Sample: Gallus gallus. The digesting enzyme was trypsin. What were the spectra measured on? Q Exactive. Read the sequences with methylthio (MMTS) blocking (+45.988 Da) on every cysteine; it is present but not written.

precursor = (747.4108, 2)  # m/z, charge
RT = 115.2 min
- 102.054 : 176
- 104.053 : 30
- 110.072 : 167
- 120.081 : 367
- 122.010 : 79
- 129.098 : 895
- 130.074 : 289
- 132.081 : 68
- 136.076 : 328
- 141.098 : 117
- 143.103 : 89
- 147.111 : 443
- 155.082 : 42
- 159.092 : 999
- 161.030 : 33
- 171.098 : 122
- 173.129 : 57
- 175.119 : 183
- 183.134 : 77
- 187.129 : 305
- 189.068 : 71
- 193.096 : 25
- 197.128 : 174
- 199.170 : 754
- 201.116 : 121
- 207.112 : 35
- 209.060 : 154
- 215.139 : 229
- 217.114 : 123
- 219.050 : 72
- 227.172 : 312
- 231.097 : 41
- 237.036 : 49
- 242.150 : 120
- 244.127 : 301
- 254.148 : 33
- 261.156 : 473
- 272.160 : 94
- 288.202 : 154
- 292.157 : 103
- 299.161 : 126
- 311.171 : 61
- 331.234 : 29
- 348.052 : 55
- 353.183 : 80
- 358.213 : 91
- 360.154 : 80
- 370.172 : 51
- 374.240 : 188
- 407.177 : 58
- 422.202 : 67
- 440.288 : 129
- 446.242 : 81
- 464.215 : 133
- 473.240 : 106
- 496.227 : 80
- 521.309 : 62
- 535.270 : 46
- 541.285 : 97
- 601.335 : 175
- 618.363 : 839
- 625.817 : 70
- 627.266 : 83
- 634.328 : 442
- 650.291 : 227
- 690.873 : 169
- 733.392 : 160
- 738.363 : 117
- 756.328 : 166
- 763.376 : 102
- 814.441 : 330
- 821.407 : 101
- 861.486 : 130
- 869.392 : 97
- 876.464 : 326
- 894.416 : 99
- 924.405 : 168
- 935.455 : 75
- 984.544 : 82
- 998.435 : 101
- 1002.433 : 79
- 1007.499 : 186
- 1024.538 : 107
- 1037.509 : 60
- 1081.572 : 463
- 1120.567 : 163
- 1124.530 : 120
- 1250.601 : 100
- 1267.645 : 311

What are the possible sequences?
1) ILWGYKDPFLNK, probability 99%

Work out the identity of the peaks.
120.081: Imm-F
136.076: Imm-Y
147.111: y1+
159.092: Imm-W
227.172: b2+
244.127: y2-NH3+
261.156: y2+
358.213: internal PFL
360.154: internal DPF
374.240: y3+
464.215: internal GYKD
473.240: internal DPFL
521.309: y4+
535.270: internal WGYK
541.285: y9++
601.335: y5-NH3+
618.363: y5+
625.817: y10-NH3++
634.328: y10++
690.873: y11++
733.392: y6+
861.486: y7+
876.464: b7+
1024.538: y8+
1081.572: y9+
1120.567: b9+
1250.601: y10-NH3+
1267.645: y10+

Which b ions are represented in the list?
b2, b7 and b9.

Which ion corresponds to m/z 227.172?
Assignment for m/z 227.172: b2+, i.e. the first 2 residues (IL), charge 1+.

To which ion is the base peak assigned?
m/z 159.092: Imm-W, the immonium ion of tryptophan.

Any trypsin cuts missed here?
1, located after K6.